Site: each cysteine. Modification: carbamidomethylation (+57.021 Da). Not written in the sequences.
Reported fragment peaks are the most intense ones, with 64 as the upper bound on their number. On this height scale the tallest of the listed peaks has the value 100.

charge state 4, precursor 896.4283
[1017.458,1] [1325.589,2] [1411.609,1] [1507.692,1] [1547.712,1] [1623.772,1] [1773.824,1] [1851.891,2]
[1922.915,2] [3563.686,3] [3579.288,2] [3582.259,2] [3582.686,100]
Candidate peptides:
1. RSDDGQVTEHAQSLVLDALCWLAGVHSN(+0.98)GSGSSK - 0.50
2. something unlisted - 0.50
Measured neutral mass: 3581.684 Da
Fragment annotation: 1017.458 = y11, 1411.609 = b13, 1507.692 = b14-NH3, 1547.712 = y15, 1623.772 = b15, 1851.891 = b17, 1922.915 = b18, 3582.686 = prec

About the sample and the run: The analysed material came from Mus musculus. Conditions of this sample: treatment: proximity-dependent biotinylation of Lima1 interactors; extract: anti-biotin antibody enrichment of biotinylated peptides. Protein cleavage by trypsin. Instrument used: timsTOF Pro. Fragment m/z values are singly charged equivalents where a charge could be assigned, and as recorded otherwise.